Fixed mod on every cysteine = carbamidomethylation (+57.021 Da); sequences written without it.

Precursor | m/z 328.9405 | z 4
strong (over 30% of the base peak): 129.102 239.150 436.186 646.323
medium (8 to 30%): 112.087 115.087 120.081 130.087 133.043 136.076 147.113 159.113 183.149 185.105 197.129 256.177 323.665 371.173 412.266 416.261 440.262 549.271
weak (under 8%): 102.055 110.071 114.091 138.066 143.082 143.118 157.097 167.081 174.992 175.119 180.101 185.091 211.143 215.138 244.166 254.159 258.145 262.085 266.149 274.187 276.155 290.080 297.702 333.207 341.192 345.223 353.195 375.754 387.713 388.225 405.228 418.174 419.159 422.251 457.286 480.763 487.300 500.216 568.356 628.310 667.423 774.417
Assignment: VRPSVKPICEK - 99%
Modified residues: only the fixed ones
Calculated monoisotopic mass: 1311.7333 Da
Share of listed intensity explained: 76%
Backbone bonds with an ion: 10 of 10
Protein's organism: Bacillus amyloliquefaciens
Neutral mass: 1311.733 Da
Order not shown by the fragments: none
Fragment annotation: 147.113 = y1, 276.155 = y2, 436.186 = y3, 549.271 = y4, 646.323 = y5, 323.665 = y5++, 774.417 = y6, 387.713 = y6++, 480.763 = y8++, 353.195 = y9+++, 405.228 = y10+++, 256.177 = b2, 440.262 = b4, 667.423 = b6, 129.102 = y1-H2O, 130.087 = y1-NH3, 258.145 = y2-H2O, 418.174 = y3-H2O, 419.159 = y3-NH3, 628.310 = y5-H2O, 239.150 = b2-NH3, 120.081 = b2-NH3++, 422.251 = b4-H2O, 412.266 = a4, 157.097 = int. PS-CO, 167.081 = int. PS-H2O, 183.149 = int. PI-CO, 185.091 = int. PS, 211.143 = int. PI, 254.159 = int. RP, 262.085 = int. CE-CO, 290.080 = int. CE, 341.192 = int. RPS, 371.173 = int. PIC, 500.216 = int. PICE, 102.055 = imm E, 112.087 = imm R-NH3, 133.043 = imm C(cam)

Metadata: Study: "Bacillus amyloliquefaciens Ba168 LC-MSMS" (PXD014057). This one is from Bacillus amyloliquefaciens. Sample conditions: strain: Ba168 (CGMCC 6462); material: culture supernatant proteins; medium: inorganic nitrogen medium (glucose, ammonium sulfate); time: 72 h; extract: ammonium sulfate precipitate, tryptic digest. Protease: trypsin. MS used: Q Exactive.